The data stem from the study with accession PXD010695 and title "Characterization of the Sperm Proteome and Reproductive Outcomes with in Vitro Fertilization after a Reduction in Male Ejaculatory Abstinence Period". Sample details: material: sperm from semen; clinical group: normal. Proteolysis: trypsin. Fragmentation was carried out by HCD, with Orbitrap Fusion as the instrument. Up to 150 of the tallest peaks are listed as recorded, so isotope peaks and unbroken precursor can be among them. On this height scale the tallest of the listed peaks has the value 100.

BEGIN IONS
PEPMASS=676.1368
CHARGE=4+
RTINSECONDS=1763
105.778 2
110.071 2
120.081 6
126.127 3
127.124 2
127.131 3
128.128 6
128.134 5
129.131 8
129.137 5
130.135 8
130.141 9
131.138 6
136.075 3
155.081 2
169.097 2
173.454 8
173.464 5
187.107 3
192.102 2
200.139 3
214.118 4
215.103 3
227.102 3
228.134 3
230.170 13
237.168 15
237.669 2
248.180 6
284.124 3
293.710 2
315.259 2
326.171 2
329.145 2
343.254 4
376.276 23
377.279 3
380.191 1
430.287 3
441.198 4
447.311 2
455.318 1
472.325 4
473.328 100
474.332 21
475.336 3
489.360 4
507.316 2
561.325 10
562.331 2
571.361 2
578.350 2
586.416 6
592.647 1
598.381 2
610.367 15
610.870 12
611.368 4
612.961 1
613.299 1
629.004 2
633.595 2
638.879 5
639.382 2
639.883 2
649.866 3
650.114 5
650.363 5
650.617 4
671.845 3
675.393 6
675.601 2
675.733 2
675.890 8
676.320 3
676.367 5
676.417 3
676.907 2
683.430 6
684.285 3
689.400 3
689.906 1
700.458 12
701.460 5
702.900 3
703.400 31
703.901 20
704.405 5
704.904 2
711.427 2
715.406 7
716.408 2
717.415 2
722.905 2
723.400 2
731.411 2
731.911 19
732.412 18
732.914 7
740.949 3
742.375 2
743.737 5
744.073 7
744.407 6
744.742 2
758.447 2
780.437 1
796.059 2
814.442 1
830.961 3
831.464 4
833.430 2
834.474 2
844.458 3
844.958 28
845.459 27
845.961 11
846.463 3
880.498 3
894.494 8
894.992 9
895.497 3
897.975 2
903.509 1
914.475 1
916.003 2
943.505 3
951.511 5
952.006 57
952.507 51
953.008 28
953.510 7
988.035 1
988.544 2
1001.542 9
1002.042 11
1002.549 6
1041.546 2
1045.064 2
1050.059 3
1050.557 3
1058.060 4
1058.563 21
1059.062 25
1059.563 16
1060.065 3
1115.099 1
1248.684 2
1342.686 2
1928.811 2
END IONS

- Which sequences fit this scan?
  (tmt)-ISMPGFK(tmt)GEGPEVDVNLPK(tmt) [99%]

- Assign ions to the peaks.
  376.28 is y1+ | 473.33 is y2+ | 237.17 is y2++ | 586.42 is y3+ | 293.71 is y3++ | 700.46 is y4+ | 507.32 is y7++ | 343.25 is b1+ | 430.29 is b2+ | 561.33 is b3+ | 715.41 is b5+ | 610.37 is b7++ | 638.88 is b8++ | 703.40 is b9++ | 731.91 is b10++ | 780.44 is b11++ | 844.96 is b12++ | 894.49 is b13++ | 952.01 is b14++ | 1001.54 is b15++ | 1058.56 is b16++ | 1115.10 is b17++ | 455.32 is y2-H2O+ | 683.43 is y4-NH3+ | 844.46 is b6-H2O+ | 722.91 is b10-H2O++ | 315.26 is a1+ | 155.08 is internal PG | 187.11 is internal VD-CO | 200.14 is internal NL-CO | 214.12 is internal VN | 215.10 is internal VD | 227.10 is internal PE | 228.13 is internal NL | 284.12 is internal EGP | 326.17 is internal PEV | 329.15 is internal DVN | 441.20 is internal PEVD | 120.08 is imm F | 230.17 is cleaved tag | 126.13 is reporter | 127.12 is reporter | 127.13 is reporter | 128.13 is reporter | 128.13 is reporter | 129.13 is reporter | 129.14 is reporter | 130.14 is reporter | 130.14 is reporter | 131.14 is reporter | 237.67 is y2++ isotope | 377.28 is y1+ isotope | 474.33 is y2+ isotope | 475.34 is y2+ 2nd isotope | 562.33 is b3+ isotope | 610.87 is b7++ isotope | 611.37 is b7++ 2nd isotope | 639.38 is b8++ isotope | 639.88 is b8++ 2nd isotope | 701.46 is y4+ isotope | 703.90 is b9++ isotope | 704.41 is b9++ 2nd isotope | 704.90 is b9++ 3rd isotope | 716.41 is b5+ isotope | 717.42 is b5+ 2nd isotope | 732.41 is b10++ isotope | 732.91 is b10++ 2nd isotope | 845.46 is b12++ isotope | 845.96 is b12++ 2nd isotope | 846.46 is b12++ 3rd isotope | 894.99 is b13++ isotope | 895.50 is b13++ 2nd isotope | 952.51 is b14++ isotope | 953.01 is b14++ 2nd isotope | 953.51 is b14++ 3rd isotope | 1002.04 is b15++ isotope | 1002.55 is b15++ 2nd isotope | 1059.06 is b16++ isotope | 1059.56 is b16++ 2nd isotope | 1060.07 is b16++ 3rd isotope

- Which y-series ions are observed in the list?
  y1, y2, y3, y4 and y7.

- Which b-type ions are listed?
  b1, b2, b3, b5, b7, b8, b9, b10, b11, b12, b13, b14, b15, b16 and b17.

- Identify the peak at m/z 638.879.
  m/z 638.879 is assigned as b8++, that is, the first 8 residues (ISMPGFKG), charge 2+.